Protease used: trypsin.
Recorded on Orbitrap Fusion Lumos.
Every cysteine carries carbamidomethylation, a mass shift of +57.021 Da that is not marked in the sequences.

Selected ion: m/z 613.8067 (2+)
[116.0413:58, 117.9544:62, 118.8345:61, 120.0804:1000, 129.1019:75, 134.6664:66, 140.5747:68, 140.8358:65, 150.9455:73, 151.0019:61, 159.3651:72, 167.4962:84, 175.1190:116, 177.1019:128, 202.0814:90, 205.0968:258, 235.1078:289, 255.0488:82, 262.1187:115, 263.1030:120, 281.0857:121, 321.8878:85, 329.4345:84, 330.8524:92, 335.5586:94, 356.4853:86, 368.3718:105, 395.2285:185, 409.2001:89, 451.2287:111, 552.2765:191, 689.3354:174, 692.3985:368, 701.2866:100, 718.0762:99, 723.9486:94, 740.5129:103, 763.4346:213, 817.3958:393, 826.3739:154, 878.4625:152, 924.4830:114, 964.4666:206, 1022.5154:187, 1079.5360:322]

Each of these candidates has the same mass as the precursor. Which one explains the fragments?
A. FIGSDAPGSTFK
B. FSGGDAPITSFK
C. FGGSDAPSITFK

Answer C: FGGSDAPSITFK. Matches (b and y ions) = 2 for A, 5 for B and 8 for C.

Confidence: high
Assignments:
m/z 395.2285: y_3
m/z 692.3985: y_6
m/z 763.4346: y_7
m/z 878.4625: y_8
m/z 1022.5154: y_10
m/z 1079.5360: y_11
m/z 205.0968: b_2
m/z 262.1187: b_3
m/z 129.1019: y_1-H2O
m/z 701.2866: b_8-H2O
m/z 177.1019: a_2
m/z 202.0814: GGS internal
m/z 120.0804: imm. F